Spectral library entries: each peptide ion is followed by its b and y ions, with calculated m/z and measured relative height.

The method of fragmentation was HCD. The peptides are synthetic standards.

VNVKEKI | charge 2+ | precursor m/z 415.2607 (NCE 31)
132.10 250 y1
214.12 999 b2
260.20 400 y2
308.71 90 y5²⁺
313.19 100 b3
349.71 30 b6²⁺
365.73 310 y6²⁺
389.24 230 y3
517.33 669 y4
570.32 180 b5
616.40 569 y5
698.42 70 b6
730.45 699 y6

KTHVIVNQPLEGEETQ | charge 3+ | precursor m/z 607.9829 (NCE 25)
147.08 999 y1
230.15 30 b2
248.12 470 y2
339.72 30 b6²⁺
396.74 40 b7²⁺
460.77 370 b8²⁺
466.28 50 b4
509.30 50 b9²⁺
565.84 110 b10²⁺
579.36 150 b5
630.36 190 b11²⁺
658.87 90 b12²⁺
678.43 90 b6
723.39 320 b13²⁺
787.91 629 b14²⁺
792.47 70 b7
805.36 50 y7
838.44 669 b15²⁺
902.41 150 y8
920.53 220 b8
1130.67 50 b10

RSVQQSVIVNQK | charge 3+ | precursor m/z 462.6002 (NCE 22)
236.14 110 b4²⁺
244.65 70 y4²⁺
275.17 20 y2
300.17 150 b5²⁺
301.19 130 y5²⁺
343.21 110 b3
343.68 240 b6²⁺
350.72 40 y6²⁺
389.21 140 y3
393.22 50 b7²⁺
394.24 20 y7²⁺
449.76 40 b8²⁺
458.27 20 y8²⁺
471.27 290 b4
488.28 440 y4
599.33 170 b5
601.37 999 y5
686.36 220 b6
700.44 250 y6
785.43 170 b7
787.47 170 y7
898.51 30 b8
915.53 30 y8

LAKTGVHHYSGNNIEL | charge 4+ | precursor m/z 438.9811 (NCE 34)
132.10 999 y1
185.13 170 b2
261.14 50 y2
313.22 70 b3
365.53 40 b10³⁺
384.54 40 b11³⁺
414.27 110 b4
422.55 90 b12³⁺
422.74 120 b8²⁺
460.57 50 b13³⁺
471.29 20 b5
504.27 160 b9²⁺
547.79 90 b10²⁺
570.36 70 b6
576.30 250 b11²⁺
633.32 809 b12²⁺
659.34 50 y6
690.34 470 b13²⁺
707.42 110 b7
844.48 70 b8
1007.54 40 b9

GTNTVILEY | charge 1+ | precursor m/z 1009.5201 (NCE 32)
159.08 115 b2
182.08 38 y1
273.12 230 b3
374.17 999 b4
473.24 538 b5
586.32 269 b6
699.40 58 b7

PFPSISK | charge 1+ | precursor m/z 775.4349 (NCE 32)
245.13 110 b2
342.18 30 b3
347.23 40 y3
429.21 130 b4
434.26 30 y4
531.31 999 y5
542.30 100 b5
629.33 80 b6
678.38 120 y6

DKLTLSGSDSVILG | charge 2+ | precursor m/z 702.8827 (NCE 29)
189.12 999 y2
244.13 55 b2
302.21 121 y3
357.21 55 b3
458.26 77 b4
502.75 99 b10²⁺
552.28 121 b11²⁺
571.34 143 b5
608.82 77 b12²⁺
645.37 22 y13²⁺
658.38 66 b6
665.37 55 b13²⁺
715.40 22 b7
802.43 22 b8
917.46 44 b9
1004.49 198 b10
1103.56 834 b11
1216.64 714 b12

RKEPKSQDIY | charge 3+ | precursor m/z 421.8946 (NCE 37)
182.08 999 y1
207.63 53 b3²⁺
285.20 173 b2
320.20 280 b5²⁺
363.72 173 b6²⁺
414.25 613 b3
427.75 186 b7²⁺
485.26 639 b8²⁺
511.30 133 b4
639.39 400 b5
726.43 107 b6

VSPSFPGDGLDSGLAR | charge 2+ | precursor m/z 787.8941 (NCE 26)
175.12 10 y1
187.11 30 b2
371.19 30 b4
503.29 50 y5
518.26 90 b5
529.27 180 y11²⁺
602.80 180 y12²⁺
618.32 30 y6
694.84 999 y14²⁺
738.36 120 y15²⁺
788.43 260 y8
903.45 30 y9
960.47 60 y10
1057.53 949 y11
1204.60 60 y12
1291.63 40 y13
1388.68 40 y14

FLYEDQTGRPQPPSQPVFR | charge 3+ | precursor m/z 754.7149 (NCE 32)
175.12 60 y1
261.16 240 b2
415.73 10 y7²⁺
424.22 20 b3
464.26 110 y8²⁺
518.31 40 y4
553.27 10 b4
646.37 20 y5
654.86 20 y11²⁺
668.32 20 b11²⁺
683.37 120 y12²⁺
733.40 30 y6
733.90 180 y13²⁺
797.93 350 y14²⁺
830.45 80 y7
855.44 440 y15²⁺
919.96 500 y16²⁺
927.50 110 y8
1001.49 999 y17²⁺
1058.03 70 y18²⁺
1110.52 20 b9
1152.62 100 y10
1335.63 20 b11

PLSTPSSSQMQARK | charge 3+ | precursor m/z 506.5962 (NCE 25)
147.11 30 y1
211.14 210 b2
298.18 40 b3
374.25 20 y3
381.21 30 y6²⁺
399.22 30 b4
424.72 20 y7²⁺
468.24 20 y8²⁺
502.31 50 y4
560.28 519 y10²⁺
610.81 120 y11²⁺
633.35 60 y5
654.32 999 y12²⁺
686.34 10 b13²⁺
710.86 280 y13²⁺
761.41 20 y6
848.44 20 y7
885.43 20 b9
935.47 10 y8
1119.56 40 y10

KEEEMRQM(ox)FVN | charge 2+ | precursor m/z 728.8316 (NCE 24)
133.06 70 y1
232.13 20 y2
258.14 40 b2
387.19 30 b3
516.23 30 b4
539.74 40 b8²⁺
613.27 230 b9²⁺
654.29 70 y5
662.80 999 b10²⁺
803.37 30 b6
931.43 20 b7
941.43 40 y7
1070.48 20 y8
1328.56 40 y10

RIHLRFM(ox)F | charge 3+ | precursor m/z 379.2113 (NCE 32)
166.09 809 y1
204.13 210 b3²⁺
270.19 360 b2
338.72 999 b5²⁺
407.25 480 b3
412.26 410 b6²⁺
485.77 110 b7²⁺
520.34 90 b4
616.29 80 y4
729.38 80 y5